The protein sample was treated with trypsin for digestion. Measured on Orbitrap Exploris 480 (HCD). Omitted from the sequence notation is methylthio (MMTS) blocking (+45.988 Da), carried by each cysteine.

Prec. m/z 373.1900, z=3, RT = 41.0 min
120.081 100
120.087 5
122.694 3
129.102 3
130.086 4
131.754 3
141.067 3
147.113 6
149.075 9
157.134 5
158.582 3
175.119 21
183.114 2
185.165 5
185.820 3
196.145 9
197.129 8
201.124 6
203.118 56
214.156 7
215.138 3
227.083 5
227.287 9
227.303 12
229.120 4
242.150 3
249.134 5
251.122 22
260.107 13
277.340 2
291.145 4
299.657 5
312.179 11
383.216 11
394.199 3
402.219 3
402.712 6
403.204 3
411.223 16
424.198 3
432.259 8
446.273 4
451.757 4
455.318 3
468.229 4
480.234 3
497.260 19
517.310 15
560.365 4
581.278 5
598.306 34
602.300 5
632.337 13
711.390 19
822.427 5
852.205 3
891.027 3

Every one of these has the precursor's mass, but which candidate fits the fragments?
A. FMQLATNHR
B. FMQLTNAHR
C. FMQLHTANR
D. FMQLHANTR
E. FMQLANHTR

B
Tally of matched b and y ions: 5 for A, 8 for B, 4 for C, 4 for D and 4 for E.

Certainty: 99%
Fragment matches:
ion	m/z
y(1)	175.119
y(2)	312.179
y(3)	383.216
y(4)	497.260
y(4)++	249.134
y(5)	598.306
y(5)++	299.657
y(6)	711.390
y(4)-NH3	480.234
y(5)-NH3	581.278
y(5)-NH3++	291.145
y(7)-NH3	822.427
y(7)-H2O++	411.223
a(2)	251.122
internal-LT-H2O	197.129
internal-QL-CO	214.156
internal-LT	215.138
internal-QL	242.150
internal-MQ	260.107
internal-TNAH	424.198
imm F	120.081